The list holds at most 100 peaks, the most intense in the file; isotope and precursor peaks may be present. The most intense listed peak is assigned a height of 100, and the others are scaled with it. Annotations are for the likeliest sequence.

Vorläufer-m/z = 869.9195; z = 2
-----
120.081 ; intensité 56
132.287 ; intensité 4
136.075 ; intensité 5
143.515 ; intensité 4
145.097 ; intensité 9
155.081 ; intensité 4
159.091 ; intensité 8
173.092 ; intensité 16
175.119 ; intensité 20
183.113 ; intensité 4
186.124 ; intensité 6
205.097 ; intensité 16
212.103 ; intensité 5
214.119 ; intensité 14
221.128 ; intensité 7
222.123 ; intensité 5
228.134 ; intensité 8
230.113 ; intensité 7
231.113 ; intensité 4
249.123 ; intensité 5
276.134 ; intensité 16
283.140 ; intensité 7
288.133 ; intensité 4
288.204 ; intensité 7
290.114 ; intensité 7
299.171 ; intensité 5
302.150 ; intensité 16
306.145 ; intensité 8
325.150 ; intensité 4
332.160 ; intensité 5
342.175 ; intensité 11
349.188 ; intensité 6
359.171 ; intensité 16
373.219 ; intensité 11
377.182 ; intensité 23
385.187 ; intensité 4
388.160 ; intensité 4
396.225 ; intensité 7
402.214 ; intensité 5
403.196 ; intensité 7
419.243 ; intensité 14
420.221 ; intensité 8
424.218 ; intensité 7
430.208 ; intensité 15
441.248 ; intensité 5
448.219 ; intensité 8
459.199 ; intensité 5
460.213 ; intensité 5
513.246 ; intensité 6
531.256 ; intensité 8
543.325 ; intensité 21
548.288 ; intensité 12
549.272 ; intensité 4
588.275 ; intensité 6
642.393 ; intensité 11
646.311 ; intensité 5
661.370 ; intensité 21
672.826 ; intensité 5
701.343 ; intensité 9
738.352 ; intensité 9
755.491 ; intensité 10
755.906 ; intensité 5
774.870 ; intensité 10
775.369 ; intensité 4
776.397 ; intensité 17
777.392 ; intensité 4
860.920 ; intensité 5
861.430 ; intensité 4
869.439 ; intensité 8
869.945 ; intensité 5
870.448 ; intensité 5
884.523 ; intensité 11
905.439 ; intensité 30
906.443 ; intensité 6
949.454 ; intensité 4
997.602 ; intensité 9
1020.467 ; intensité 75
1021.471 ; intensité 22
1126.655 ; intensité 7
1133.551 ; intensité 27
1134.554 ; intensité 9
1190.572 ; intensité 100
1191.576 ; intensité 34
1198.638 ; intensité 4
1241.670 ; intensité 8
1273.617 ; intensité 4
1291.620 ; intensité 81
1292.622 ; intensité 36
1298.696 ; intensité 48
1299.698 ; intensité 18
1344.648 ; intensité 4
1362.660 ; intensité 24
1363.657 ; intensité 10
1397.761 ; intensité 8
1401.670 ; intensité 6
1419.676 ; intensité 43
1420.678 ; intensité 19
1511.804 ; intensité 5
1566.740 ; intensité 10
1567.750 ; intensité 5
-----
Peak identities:
immonium F: 120.081
a2: 145.097
b2-H2O: 155.081
b2: 173.092
y1: 175.119
int(FG): 205.097
int(GAT-H2O): 212.103
int(TF-CO): 221.128
int(GAT): 230.113
int(TF-H2O): 231.113
int(TF): 249.123
int(FGA): 276.134
int(TFG-H2O): 288.133
y2: 288.204
b3-H2O: 302.150
int(TFG): 306.145
a4: 349.188
b4-H2O: 359.171
b4: 377.182
y3-NH3: 402.214
y3: 419.243
a5: 420.221
b5-H2O: 430.208
b5: 448.219
b6-H2O: 531.256
y4: 548.288
b6: 549.272
b7-H2O: 588.275
y11++: 646.311
y5: 661.370
y12-H2O++: 672.826
y13-H2O++: 701.343
y14-H2O++: 774.870
y14-H2O++ M+1: 775.369
y6: 776.397
parent-H2O++: 860.920
y7: 905.439
y7 M+1: 906.443
y8: 1020.467
y8 M+1: 1021.471
y9: 1133.551
y9 M+1: 1134.554
y10: 1190.572
y10 M+1: 1191.576
y11-H2O: 1273.617
y11: 1291.620
y11 M+1: 1292.622
y12-H2O: 1344.648
y12: 1362.660
y12 M+1: 1363.657
y13-H2O: 1401.670
y13: 1419.676
y13 M+1: 1420.678
y14: 1566.740
y14 M+1: 1567.750
Putative peptide: ATFGATGLDEDLEMIR
Estimated confidence: 99%
Modifications: none | Calculated monoisotopic mass: 1737.8244 Da | Precursor error: +0.1 ppm | Backbone bonds with an ion: 14 of 15 | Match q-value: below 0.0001 | Protein match: Acyl-CoA dehydrogenase (Pden_2840, A1B5Y0)

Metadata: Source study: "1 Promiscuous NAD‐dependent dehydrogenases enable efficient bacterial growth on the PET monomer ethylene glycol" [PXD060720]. The biological material was derived from Paracoccus denitrificans SD1. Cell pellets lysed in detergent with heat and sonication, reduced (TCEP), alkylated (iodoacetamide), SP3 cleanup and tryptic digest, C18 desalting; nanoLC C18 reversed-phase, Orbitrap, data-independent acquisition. The protein sample was treated with trypsin for digestion. Setup: Orbitrap Exploris 480, HCD.